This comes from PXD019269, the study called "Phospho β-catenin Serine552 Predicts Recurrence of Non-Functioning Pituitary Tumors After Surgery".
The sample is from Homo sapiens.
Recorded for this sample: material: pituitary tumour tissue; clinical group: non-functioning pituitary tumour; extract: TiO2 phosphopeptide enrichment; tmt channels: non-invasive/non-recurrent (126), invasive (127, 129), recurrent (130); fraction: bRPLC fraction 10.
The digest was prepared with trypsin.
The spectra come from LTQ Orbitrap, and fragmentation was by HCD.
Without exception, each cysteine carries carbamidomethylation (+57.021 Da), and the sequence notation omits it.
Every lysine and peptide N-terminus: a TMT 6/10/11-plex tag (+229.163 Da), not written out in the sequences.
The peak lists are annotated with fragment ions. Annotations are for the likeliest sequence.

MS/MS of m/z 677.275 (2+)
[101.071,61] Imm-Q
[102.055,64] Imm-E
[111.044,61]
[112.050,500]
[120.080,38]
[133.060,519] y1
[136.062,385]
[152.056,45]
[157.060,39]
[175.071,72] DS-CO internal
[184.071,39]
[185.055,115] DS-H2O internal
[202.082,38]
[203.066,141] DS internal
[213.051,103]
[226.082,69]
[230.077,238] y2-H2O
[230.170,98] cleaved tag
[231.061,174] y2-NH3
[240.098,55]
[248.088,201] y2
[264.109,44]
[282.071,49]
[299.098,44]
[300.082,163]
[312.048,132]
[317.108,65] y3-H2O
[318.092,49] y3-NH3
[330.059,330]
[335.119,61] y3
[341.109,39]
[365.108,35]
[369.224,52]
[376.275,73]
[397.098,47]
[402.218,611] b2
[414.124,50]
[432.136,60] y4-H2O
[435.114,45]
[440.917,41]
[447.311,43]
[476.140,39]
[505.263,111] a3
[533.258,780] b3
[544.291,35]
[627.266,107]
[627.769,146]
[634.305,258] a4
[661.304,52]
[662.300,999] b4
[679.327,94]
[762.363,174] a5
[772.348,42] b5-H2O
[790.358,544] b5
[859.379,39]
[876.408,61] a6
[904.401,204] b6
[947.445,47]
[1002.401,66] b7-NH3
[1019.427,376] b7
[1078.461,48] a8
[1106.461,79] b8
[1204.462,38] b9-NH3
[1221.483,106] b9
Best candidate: GDMEQNDSDN (99%)
Molecular formula: C48[13C]4H81N14[15N]O25S | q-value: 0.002 | Protein: Ras GTPase-activating protein-binding protein 2 (G3BP2, Q9UN86) | Species: Homo sapiens | Precursor neutral mass: 1352.535 Da | Specificity: one end was not made by the enzyme | Order not shown by the fragments: G1-D2